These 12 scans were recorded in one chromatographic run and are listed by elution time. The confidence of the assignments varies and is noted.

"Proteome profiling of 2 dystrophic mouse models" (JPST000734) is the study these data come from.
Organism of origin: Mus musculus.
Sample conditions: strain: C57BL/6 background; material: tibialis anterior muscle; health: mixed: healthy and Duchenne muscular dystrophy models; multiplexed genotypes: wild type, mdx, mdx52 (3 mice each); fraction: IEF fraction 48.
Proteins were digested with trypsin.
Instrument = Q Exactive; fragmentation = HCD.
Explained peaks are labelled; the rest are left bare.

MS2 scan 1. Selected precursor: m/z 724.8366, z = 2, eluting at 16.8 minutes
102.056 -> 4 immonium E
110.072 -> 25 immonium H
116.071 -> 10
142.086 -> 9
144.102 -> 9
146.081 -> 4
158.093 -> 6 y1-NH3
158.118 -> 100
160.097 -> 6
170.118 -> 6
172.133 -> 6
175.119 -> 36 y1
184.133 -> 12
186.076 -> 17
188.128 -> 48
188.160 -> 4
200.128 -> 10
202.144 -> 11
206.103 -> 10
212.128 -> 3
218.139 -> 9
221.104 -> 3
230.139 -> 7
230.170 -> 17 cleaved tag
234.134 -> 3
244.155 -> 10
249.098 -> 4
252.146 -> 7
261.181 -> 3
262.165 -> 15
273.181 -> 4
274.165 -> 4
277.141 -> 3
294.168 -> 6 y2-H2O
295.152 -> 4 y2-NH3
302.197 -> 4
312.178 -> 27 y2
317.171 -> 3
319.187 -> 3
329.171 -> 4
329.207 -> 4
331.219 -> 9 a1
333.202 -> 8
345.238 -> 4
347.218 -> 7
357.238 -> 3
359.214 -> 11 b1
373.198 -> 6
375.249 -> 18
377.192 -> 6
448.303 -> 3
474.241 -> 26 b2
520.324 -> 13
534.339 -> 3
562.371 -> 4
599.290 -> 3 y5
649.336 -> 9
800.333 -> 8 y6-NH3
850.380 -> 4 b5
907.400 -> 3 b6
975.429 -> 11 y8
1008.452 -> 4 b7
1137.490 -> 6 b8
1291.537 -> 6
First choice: [TMT6plex]-EDGTW[Dioxidation]GTEHR - 0.90
Chemical formula: C57[13C]4H90N17[15N]O23 | Bonds covered: 7 of 9 | Precursor neutral mass: 1447.659 Da | Residues whose order the peaks leave open: G3-W5

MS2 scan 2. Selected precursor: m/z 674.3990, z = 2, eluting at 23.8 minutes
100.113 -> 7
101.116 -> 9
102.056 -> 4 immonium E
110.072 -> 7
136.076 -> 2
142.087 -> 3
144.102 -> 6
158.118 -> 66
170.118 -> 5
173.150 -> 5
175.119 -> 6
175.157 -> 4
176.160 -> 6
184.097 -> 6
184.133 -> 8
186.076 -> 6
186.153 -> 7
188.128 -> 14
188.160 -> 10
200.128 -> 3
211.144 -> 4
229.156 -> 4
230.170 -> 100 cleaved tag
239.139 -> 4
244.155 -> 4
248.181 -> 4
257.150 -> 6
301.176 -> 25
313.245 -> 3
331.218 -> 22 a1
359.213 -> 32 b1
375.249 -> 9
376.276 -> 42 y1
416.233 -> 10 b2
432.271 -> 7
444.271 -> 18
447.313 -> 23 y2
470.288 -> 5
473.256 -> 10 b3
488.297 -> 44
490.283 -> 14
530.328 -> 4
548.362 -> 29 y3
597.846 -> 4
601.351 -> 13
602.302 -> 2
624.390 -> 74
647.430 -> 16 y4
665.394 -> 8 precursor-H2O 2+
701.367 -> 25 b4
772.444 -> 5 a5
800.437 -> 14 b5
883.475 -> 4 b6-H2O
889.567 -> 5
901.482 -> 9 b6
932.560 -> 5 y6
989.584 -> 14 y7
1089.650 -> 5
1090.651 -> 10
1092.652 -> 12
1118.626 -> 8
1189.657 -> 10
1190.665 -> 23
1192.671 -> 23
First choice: [TMT6plex]-EGGK[Succinyl]VTAK[TMT6plex] - 0.90
Chemical formula: C53[13C]8H104N12[15N]2O19 | Bonds covered: 7 of 7 | Precursor neutral mass: 1346.783 Da | Residues whose order the peaks leave open: none

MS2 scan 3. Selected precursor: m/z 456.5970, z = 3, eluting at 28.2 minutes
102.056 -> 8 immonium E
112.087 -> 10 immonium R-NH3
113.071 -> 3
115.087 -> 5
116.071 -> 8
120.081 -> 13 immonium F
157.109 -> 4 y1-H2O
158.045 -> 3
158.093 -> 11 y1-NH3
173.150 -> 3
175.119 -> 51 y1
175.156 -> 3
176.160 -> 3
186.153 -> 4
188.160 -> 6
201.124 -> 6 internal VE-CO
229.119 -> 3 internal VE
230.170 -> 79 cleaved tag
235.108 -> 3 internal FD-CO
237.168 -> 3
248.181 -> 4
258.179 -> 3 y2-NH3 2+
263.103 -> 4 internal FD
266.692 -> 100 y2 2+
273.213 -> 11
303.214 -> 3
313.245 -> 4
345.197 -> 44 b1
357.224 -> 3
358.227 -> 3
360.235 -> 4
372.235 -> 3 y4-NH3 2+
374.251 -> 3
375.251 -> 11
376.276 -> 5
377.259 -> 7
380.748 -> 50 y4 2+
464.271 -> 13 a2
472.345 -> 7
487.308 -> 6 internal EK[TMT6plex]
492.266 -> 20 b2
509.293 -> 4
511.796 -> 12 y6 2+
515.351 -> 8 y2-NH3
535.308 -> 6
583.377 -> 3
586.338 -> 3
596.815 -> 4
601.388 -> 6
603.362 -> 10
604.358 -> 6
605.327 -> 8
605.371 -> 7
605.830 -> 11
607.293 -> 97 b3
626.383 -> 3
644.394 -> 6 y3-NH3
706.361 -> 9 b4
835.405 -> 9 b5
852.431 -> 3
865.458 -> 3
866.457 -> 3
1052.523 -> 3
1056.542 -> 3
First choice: [TMT6plex]-DFDVEK[TMT6plex]R via the M+1 peak - 0.99
Chemical formula: C55[13C]8H101N13[15N]2O18 | Bonds covered: 6 of 6 | Precursor neutral mass: 1366.769 Da (M+1 peak) | Residues whose order the peaks leave open: none

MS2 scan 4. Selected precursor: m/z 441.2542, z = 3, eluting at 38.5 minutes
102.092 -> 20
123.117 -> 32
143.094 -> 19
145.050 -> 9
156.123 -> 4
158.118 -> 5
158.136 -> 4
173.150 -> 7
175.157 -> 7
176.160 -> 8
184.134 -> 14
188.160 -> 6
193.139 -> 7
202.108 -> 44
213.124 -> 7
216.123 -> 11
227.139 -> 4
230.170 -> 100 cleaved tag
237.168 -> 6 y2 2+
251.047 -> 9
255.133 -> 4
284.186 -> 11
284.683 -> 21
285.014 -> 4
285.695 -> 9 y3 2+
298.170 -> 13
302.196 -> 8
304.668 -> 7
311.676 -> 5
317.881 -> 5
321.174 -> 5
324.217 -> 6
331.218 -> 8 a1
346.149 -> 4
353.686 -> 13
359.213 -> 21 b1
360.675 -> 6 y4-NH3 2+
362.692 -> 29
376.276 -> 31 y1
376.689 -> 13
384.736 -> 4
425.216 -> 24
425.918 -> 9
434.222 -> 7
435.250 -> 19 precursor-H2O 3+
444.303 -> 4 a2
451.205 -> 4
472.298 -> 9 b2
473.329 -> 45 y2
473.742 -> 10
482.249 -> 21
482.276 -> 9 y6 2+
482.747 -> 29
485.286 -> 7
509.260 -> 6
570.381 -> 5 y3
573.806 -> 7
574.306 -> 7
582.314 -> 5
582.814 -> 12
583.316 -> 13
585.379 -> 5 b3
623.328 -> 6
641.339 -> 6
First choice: [TMT6plex]-EIIEPPK[TMT6plex] + a calcium ion in place of two protons (+37.947 Da) (site open) - 0.90
Precursor neutral mass: 1320.741 Da

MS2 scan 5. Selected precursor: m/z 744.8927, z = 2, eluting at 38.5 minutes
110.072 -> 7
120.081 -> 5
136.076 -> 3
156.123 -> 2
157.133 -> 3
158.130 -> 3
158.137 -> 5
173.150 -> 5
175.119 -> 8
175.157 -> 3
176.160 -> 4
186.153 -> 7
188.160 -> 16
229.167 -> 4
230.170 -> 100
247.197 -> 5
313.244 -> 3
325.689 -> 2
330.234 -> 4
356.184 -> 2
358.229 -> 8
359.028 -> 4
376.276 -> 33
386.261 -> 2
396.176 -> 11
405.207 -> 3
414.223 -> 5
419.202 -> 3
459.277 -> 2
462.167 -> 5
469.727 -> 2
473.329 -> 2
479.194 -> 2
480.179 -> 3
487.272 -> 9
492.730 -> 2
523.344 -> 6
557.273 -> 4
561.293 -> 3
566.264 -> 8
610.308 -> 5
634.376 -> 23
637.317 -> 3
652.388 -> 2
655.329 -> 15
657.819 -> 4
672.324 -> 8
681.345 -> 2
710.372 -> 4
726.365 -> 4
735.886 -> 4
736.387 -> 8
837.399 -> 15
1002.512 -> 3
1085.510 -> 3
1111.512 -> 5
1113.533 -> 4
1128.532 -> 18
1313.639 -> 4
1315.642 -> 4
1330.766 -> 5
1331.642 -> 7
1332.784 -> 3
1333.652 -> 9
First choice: no confident match
Precursor neutral mass: 1487.771 Da

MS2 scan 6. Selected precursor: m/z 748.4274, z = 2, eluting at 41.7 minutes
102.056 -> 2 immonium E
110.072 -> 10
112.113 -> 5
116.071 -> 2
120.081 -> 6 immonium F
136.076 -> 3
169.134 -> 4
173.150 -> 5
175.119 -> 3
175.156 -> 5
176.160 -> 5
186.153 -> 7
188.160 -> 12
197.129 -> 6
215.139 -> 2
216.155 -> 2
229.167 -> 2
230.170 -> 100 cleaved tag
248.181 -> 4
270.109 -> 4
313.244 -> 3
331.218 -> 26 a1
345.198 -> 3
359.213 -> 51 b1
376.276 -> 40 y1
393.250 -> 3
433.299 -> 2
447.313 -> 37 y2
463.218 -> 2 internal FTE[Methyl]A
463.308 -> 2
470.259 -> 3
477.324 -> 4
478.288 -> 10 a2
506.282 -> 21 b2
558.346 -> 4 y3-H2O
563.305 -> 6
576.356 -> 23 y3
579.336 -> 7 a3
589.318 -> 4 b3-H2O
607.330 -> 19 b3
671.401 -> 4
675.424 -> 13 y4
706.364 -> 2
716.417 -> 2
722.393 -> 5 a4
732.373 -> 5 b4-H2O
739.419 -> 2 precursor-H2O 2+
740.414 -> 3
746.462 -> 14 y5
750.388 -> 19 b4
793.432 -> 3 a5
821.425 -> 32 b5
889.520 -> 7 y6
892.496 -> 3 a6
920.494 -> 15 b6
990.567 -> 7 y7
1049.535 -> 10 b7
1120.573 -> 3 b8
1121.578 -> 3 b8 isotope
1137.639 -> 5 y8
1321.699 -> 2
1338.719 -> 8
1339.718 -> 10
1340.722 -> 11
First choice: [TMT6plex]-EFTE[Methyl]AVEAK[TMT6plex] - 0.90
Chemical formula: C62[13C]8H112N12[15N]2O21 | Bonds covered: 8 of 8 | Precursor neutral mass: 1494.840 Da | Residues whose order the peaks leave open: none

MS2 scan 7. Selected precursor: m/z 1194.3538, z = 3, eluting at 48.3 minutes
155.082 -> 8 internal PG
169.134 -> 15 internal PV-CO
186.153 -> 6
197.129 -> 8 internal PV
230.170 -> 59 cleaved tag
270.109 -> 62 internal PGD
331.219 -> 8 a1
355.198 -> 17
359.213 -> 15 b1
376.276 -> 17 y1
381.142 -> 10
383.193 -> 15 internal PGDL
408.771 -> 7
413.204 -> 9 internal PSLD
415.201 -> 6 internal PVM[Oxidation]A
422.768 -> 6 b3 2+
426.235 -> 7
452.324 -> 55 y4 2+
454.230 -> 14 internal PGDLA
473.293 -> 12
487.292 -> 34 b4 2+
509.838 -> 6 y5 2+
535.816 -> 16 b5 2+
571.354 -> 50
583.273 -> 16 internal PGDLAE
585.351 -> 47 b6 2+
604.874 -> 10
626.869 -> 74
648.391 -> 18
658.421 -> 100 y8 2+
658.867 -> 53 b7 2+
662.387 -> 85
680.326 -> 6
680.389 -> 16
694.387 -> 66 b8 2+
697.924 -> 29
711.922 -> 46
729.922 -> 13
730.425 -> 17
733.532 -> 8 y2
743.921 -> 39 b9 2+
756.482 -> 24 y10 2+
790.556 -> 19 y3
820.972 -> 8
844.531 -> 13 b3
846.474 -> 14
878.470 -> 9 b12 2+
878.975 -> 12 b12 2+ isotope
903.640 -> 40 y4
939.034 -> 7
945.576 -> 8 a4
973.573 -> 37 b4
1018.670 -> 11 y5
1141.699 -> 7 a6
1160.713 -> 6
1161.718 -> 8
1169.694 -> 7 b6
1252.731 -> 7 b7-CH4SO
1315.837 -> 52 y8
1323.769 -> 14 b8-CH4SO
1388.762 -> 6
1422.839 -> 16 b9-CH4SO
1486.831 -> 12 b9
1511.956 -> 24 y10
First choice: [TMT6plex]-EQK[TMT6plex]EPVM[Oxidation]AVPGDLAEPVPSLDLGK[TMT6plex]K[TMT6plex] via the M+1 peak - 0.99
Chemical formula: C149[13C]16H275N33[15N]4O47S | Bonds covered: 16 of 24 | Precursor neutral mass: 3580.040 Da (M+1 peak) | Residues whose order the peaks leave open: Q2-K3, P10-D12, L13-E15, P16-V17, P18-L20

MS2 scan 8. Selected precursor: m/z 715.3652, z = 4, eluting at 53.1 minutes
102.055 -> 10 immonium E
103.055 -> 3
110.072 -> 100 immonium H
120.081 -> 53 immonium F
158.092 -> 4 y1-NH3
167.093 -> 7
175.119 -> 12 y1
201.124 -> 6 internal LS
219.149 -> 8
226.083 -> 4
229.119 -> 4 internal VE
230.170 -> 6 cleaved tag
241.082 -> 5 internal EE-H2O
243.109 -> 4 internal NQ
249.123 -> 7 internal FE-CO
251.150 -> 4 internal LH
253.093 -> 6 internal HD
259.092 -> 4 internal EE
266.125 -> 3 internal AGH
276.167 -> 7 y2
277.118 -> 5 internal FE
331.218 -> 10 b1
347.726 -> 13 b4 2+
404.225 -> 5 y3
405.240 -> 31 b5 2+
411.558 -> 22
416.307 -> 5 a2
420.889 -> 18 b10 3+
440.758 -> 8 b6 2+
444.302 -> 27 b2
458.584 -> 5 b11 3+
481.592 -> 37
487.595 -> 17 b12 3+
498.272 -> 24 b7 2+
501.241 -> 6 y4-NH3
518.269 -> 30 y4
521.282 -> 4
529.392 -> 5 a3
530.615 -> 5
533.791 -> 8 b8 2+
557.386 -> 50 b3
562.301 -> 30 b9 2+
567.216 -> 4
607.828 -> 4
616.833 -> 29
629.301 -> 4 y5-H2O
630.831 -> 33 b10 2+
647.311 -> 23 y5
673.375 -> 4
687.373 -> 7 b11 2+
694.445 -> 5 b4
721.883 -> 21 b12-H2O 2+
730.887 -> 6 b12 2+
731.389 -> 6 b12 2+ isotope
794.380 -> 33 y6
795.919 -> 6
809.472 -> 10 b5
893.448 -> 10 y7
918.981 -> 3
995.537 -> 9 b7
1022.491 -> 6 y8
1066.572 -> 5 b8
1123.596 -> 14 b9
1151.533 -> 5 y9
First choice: [TMT6plex]-TLLHDADAGHLSFVEEVFENQTR via the M+1 peak - 0.99
Chemical formula: C123[13C]4H194N33[15N]O41 | Bonds covered: 21 of 22 | Precursor neutral mass: 2857.432 Da (M+1 peak) | Residues whose order the peaks leave open: F13-V14

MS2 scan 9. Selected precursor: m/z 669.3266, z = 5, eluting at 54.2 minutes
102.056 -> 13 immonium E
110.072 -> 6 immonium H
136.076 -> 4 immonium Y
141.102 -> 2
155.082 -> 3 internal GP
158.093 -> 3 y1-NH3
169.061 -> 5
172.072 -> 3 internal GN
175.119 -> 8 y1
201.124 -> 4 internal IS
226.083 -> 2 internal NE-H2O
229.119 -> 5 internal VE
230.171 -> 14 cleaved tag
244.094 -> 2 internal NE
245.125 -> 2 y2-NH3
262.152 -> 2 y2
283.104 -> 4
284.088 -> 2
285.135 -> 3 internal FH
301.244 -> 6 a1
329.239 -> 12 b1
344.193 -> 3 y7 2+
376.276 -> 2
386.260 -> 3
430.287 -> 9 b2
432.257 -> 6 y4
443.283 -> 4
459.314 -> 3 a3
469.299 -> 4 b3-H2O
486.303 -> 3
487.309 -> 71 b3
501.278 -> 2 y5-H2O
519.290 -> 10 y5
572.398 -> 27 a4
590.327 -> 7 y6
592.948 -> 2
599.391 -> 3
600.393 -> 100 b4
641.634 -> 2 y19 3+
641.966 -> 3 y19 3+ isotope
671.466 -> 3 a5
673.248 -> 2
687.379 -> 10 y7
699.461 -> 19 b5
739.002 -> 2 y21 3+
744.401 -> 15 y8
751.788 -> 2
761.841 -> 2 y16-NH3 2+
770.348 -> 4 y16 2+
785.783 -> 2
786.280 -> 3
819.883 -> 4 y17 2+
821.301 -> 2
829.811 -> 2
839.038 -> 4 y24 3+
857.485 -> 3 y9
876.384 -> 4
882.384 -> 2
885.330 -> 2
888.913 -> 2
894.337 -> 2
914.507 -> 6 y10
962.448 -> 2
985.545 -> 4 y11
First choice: [TMT6plex]-VTGLVEGNEYEFHVMAENAAGIGPASGISR and a calcium ion in place of two protons (+37.947 Da), position not fixed by the fragments - 0.90
Precursor neutral mass: 3341.597 Da

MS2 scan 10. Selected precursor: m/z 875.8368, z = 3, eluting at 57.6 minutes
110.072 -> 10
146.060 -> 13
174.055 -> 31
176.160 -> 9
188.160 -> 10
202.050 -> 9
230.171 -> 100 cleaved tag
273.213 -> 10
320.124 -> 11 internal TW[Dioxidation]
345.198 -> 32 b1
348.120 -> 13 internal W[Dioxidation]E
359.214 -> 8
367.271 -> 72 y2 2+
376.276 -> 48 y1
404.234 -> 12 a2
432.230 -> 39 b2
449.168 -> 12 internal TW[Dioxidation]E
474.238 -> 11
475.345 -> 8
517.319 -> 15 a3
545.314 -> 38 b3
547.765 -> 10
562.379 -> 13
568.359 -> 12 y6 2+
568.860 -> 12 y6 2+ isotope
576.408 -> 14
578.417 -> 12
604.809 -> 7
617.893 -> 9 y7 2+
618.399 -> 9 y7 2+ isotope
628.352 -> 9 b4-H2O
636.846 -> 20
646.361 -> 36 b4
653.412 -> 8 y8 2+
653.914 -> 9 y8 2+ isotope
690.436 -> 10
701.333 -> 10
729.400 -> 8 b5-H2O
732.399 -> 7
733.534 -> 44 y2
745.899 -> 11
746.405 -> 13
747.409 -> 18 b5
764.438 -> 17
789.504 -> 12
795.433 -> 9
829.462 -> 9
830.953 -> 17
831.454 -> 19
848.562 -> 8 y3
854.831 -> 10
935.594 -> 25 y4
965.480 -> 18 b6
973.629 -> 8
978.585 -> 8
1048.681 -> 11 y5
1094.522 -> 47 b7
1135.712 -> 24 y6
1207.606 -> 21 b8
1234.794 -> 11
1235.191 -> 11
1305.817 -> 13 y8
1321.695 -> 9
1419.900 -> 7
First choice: [TMT6plex]-DSITTW[Dioxidation]EILAVSLSDK[TMT6plex]K[TMT6plex] - 0.90
Chemical formula: C109[13C]12H200N23[15N]3O37 | Bonds covered: 16 of 16 | Precursor neutral mass: 2624.489 Da | Residues whose order the peaks leave open: none

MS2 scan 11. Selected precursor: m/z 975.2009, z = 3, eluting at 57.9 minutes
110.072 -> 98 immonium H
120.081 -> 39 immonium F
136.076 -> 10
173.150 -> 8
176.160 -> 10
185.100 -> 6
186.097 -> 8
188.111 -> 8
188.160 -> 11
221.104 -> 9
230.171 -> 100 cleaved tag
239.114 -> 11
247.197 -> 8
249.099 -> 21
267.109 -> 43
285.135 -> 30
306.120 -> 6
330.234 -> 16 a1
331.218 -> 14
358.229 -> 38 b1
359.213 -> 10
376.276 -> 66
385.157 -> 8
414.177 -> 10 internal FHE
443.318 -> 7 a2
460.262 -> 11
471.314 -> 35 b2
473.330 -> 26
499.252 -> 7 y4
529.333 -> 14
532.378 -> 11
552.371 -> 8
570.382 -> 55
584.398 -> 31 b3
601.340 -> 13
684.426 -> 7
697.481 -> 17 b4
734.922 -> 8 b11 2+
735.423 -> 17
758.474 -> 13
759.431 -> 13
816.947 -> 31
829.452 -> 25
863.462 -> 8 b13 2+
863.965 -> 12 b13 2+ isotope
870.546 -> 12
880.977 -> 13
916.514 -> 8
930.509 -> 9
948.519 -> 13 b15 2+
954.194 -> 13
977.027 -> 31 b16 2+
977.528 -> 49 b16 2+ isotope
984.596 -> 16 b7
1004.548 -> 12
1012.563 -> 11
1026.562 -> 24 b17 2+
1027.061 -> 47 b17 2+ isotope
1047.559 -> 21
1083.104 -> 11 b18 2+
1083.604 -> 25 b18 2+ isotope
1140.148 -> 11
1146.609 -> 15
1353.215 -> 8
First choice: [TMT6plex]-QLLLTADDRVNPC[Carbamidomethyl]IGGVILFHETL - 0.99
Chemical formula: C128[13C]4H216N33[15N]O38S | Bonds covered: 12 of 23 | Precursor neutral mass: 2922.581 Da | Residues whose order the peaks leave open: T5-D7, D8-N11, P12-C13, I14-G15, L19-F20, H21-L24

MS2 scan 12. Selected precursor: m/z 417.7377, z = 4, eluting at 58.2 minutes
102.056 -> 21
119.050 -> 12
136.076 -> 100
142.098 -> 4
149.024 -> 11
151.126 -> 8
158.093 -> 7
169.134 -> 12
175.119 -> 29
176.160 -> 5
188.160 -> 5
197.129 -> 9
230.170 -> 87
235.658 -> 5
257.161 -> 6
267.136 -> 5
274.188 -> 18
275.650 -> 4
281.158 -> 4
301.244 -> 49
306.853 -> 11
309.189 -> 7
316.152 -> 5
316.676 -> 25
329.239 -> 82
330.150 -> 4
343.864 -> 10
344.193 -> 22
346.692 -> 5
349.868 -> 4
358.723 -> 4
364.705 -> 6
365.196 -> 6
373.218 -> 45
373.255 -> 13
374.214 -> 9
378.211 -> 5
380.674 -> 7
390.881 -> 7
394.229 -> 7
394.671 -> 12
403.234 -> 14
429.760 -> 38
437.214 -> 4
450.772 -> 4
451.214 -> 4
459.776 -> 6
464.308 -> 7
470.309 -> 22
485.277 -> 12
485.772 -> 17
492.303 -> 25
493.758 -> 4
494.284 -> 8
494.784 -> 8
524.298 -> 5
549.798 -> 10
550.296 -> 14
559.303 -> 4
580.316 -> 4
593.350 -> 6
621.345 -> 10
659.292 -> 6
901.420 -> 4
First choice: none found
Precursor neutral mass: 1666.922 Da